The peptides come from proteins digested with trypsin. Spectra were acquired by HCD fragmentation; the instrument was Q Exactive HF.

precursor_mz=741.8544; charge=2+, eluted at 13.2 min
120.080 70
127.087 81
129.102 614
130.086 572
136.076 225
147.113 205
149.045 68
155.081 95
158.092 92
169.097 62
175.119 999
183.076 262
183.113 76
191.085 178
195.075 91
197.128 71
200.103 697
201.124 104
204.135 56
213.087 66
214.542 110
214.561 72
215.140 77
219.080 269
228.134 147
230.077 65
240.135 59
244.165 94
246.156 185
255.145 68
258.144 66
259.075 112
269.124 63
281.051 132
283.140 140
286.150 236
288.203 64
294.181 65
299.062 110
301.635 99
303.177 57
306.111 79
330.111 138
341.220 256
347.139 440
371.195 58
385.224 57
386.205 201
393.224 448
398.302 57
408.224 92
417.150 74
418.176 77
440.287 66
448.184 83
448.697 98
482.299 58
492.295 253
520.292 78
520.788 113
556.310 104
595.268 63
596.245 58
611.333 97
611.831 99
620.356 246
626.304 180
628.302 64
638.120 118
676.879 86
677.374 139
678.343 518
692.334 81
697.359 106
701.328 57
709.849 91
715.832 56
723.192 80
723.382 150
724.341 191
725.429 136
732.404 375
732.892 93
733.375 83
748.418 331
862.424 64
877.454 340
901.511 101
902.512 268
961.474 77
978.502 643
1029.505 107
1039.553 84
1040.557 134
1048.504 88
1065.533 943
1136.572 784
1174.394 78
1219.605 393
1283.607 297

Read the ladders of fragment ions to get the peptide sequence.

The neutral mass of the precursor (m/z 741.8544, 2+) is 1481.694 Da.

For the y series, read from the C-terminus and start from water plus a proton (19.018):
y1 175.119: +156.101 = R
y2 246.156: +71.037 = A
y3 393.224: +147.068 = F
y4 492.295: +99.071 = V
y5 620.356: +128.061 = Q
y6 748.418: +128.062 = Q
y7 877.454: +129.036 = E
y8 978.502: +101.048 = T
y9 1065.533: +87.031 = S
y10 1136.572: +71.039 = A
y11 1283.607: +147.035 = M(+15.99)
Subtracting the last y ion from MH+: 199.09 = a gap (could be A + Q, in either order)

b series, reading in from the N-terminus, initial value a proton (1.007):
b2 200.103: +199.096 = a gap (could be A + Q, in either order)
b3 347.139: +147.036 = M(+15.99)
b4 418.176: +71.037 = A

Putting the steps together: <199.096>M(ox)ASTEQQVFAR. This is not a full sequence.

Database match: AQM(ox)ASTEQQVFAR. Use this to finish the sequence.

AQ weighs 199.096, for the gap of 199.096.
Total: 1481.693 Da calculated, 1481.694 Da from the precursor.

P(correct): 99%
Explained peaks: 120.080 -> immonium F, 158.092 -> y1-NH3, 175.119 -> y1, 183.076 -> b2-NH3, 191.085 -> internal M(ox)A-CO, 200.103 -> b2, 219.080 -> internal M(ox)A, 228.134 -> internal QV, 246.156 -> y2, 283.140 -> b3-CH4SO, 306.111 -> internal M(ox)AS, 330.111 -> b3-NH3, 347.139 -> b3, 393.224 -> y3, 418.176 -> b4, 492.295 -> y4, 620.356 -> y5, 748.418 -> y6, 877.454 -> y7, 961.474 -> y8-NH3, 978.502 -> y8, 1048.504 -> y9-NH3, 1065.533 -> y9, 1136.572 -> y10, 1219.605 -> y11-CH4SO, 1283.607 -> y11